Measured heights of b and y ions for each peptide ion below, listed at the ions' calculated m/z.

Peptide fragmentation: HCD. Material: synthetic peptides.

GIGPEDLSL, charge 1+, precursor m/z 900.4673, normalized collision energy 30
[132.102, 16%] = y1
[171.113, 20%] = b2
[219.134, 22%] = y2
[228.134, 25%] = b3
[454.230, 61%] = b5
[569.257, 100%] = b6
[673.340, 67%] = y6
[682.341, 84%] = b7
[730.362, 96%] = y7
[769.373, 47%] = b8

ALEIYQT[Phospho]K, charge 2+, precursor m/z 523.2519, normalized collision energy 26
[147.113, 4%] = y1
[185.128, 99%] = b2
[310.128, 8%] = y4++
[314.171, 56%] = b3
[328.127, 9%] = y2
[366.670, 1%] = y5++
[427.255, 7%] = b4
[456.185, 12%] = y3
[487.733, 8%] = y7++
[590.318, 1%] = b5
[619.249, 90%] = y4
[718.377, 2%] = b6
[732.333, 84%] = y5
[861.375, 100%] = y6
[974.459, 4%] = y7

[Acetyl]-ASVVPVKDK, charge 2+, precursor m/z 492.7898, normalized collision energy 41
[147.113, 6%] = y1
[201.087, 31%] = b2
[262.140, 32%] = y2
[293.682, 14%] = y5++
[300.155, 33%] = b3
[390.235, 52%] = y3
[399.224, 2%] = b4
[489.303, 13%] = y4
[586.356, 100%] = y5
[685.424, 26%] = y6
[784.493, 2%] = y7
[871.525, 3%] = y8

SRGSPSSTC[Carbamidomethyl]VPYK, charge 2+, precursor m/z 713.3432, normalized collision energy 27
[147.113, 16%] = y1
[244.140, 5%] = b2
[310.176, 7%] = y2
[388.194, 4%] = b4
[407.229, 100%] = y3
[506.297, 5%] = y4
[510.232, 7%] = b10++
[558.759, 7%] = b11++
[572.279, 2%] = b6
[659.311, 4%] = b7
[666.328, 3%] = y5
[760.358, 4%] = b8
[920.389, 11%] = b9
[1019.457, 92%] = b10
[1038.492, 5%] = y9
[1182.546, 5%] = y11
[1279.574, 12%] = b12

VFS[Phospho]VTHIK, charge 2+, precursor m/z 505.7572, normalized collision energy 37
[147.113, 65%] = y1
[247.144, 41%] = b2
[260.197, 53%] = y2
[299.190, 1%] = y5++
[376.162, 1%] = b6++
[397.256, 100%] = y3
[414.142, 9%] = b3
[456.223, 4%] = y7++
[498.303, 98%] = y4
[597.372, 41%] = y5
[764.370, 38%] = y6
[911.439, 2%] = y7

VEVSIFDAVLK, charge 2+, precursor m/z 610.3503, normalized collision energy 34
[147.113, 5%] = y1
[229.118, 100%] = b2
[260.197, 11%] = y2
[328.187, 6%] = b3
[359.265, 7%] = y3
[415.219, 3%] = b4
[430.302, 12%] = y4
[545.329, 9%] = y5
[692.398, 33%] = y6
[805.482, 16%] = y7
[892.514, 53%] = y8
[991.582, 43%] = y9
[1120.625, 7%] = y10

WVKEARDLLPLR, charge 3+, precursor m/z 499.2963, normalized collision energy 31
[175.119, 6%] = y1
[286.155, 5%] = b2
[385.256, 8%] = y3
[443.233, 4%] = b7++
[477.298, 21%] = y8++
[498.340, 2%] = y4
[541.819, 21%] = y9++
[543.293, 2%] = b4
[556.317, 2%] = b9++
[605.867, 100%] = y10++
[611.424, 3%] = y5
[655.401, 45%] = y11++
[726.451, 1%] = y6

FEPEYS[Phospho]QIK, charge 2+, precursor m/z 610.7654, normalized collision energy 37
[147.113, 100%] = y1
[260.197, 42%] = y2
[277.118, 65%] = b2
[388.255, 23%] = y3
[472.710, 30%] = y7++
[555.254, 13%] = y4
[718.317, 20%] = y5
[944.412, 24%] = y7

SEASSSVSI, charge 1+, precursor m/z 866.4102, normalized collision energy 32
[132.102, 3%] = y1
[217.082, 84%] = b2
[219.134, 36%] = y2
[288.119, 100%] = b3
[318.202, 5%] = y3
[375.151, 60%] = b4
[462.183, 12%] = b5
[549.215, 13%] = b6
[648.284, 4%] = b7
[735.316, 2%] = b8

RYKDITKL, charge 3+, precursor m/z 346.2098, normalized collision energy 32
[132.102, 31%] = y1
[260.197, 44%] = y2
[282.150, 39%] = b4++
[320.172, 62%] = b2
[361.245, 36%] = y3
[448.267, 35%] = b3
[453.264, 6%] = b7++
[563.294, 100%] = b4
[589.356, 11%] = y5
[676.378, 5%] = b5
[777.425, 6%] = b6

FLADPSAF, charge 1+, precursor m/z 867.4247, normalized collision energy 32
[166.086, 10%] = y1
[237.123, 12%] = y2
[261.160, 35%] = b2
[324.155, 11%] = y3
[332.197, 10%] = b3
[421.208, 100%] = y4
[447.224, 19%] = b4
[536.235, 8%] = y5
[544.277, 3%] = b5
[631.309, 5%] = b6
[702.346, 8%] = b7

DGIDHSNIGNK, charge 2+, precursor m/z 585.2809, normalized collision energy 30
[147.113, 38%] = y1
[173.056, 7%] = b2
[261.156, 25%] = y2
[286.140, 18%] = b3
[318.177, 55%] = y3
[370.154, 2%] = b7++
[385.201, 39%] = y7++
[401.167, 15%] = b4
[431.261, 19%] = y4
[442.715, 51%] = y8++
[499.257, 21%] = y9++
[527.767, 100%] = y10++
[538.226, 24%] = b5
[545.304, 18%] = y5
[625.258, 17%] = b6
[632.336, 58%] = y6
[739.301, 39%] = b7
[769.395, 59%] = y7
[852.385, 41%] = b8
[884.422, 72%] = y8
[909.406, 31%] = b9
[997.506, 2%] = y9
[1023.449, 27%] = b10